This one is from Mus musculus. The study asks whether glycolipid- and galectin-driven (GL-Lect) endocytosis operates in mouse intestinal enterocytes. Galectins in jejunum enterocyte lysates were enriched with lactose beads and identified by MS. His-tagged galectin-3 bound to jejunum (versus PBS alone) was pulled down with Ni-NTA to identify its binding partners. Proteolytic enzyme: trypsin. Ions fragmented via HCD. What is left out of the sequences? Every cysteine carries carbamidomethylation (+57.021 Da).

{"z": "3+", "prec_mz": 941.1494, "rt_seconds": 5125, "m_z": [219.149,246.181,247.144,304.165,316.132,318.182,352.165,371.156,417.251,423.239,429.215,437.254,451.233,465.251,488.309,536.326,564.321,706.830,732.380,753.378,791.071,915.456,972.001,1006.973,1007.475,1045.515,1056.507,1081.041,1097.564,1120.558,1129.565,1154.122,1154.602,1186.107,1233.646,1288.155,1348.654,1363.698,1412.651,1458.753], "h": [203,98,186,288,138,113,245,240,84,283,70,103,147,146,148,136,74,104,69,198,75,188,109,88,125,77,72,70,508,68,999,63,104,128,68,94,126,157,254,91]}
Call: VFGFLPAM(+15.99)IGGQEGPAPTRFEDLEVK 90%
PTMs: oxidation on M8; Formula: C129H197N31O38S; Monoisotopic mass: 2820.4157 Da; Bonds covered: 12 of 25; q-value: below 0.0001; Protein match: Unconventional myosin-VIIb (Myo7b, Q99MZ6)
Ions assigned: {"246.18": "y2", "488.31": "y4", "732.38": "y6", "1233.65": "y10", "1458.75": "y13", "915.46": "y17²⁺", "1081.04": "y20²⁺", "1129.57": "y21²⁺", "1186.11": "y22²⁺", "1288.16": "y24²⁺", "247.14": "b2", "304.17": "b3", "451.23": "b4", "564.32": "b5", "1363.70": "b13", "972.00": "b19²⁺", "1045.52": "b20²⁺", "1097.56": "y21-CH4SO²⁺", "1120.56": "y21-H2O²⁺", "219.15": "a2", "423.24": "a4", "536.33": "a5", "316.13": "int PAM(+15.99)", "318.18": "int GFL", "352.17": "int FGF", "429.22": "int LPAM(+15.99)", "465.25": "int FGFL"}